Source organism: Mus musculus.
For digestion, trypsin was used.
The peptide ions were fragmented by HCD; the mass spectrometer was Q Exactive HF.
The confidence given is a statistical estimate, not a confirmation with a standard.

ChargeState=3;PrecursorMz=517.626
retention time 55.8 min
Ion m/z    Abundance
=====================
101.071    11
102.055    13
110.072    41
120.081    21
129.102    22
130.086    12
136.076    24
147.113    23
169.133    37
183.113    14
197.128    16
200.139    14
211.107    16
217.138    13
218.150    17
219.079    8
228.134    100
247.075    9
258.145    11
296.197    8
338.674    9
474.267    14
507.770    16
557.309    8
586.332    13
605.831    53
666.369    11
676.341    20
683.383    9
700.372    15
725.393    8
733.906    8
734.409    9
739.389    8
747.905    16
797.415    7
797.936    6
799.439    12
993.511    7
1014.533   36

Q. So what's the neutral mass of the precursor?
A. The neutral mass is 1549.856 Da, from (m/z − 1.00728) × 3.

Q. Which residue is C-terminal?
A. It is lysine (K).

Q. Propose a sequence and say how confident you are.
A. LNIPVSQVNPRDAK (very high)

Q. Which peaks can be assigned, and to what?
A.
ion	m/z
b2	228.134
y11++	605.831
internal PV-CO	169.133
y9	1014.533
y1	147.113
y1-H2O	129.102
y2	218.150
internal PV	197.128
b2-NH3	211.107
y9++	507.770
y6	700.372
a2	200.139
y5	586.332
y1-NH3	130.086
y7	799.439
Q immonium	101.071
y10++	557.309

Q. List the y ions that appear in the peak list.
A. y1, y2, y5, y6, y7, y9, y10 and y11.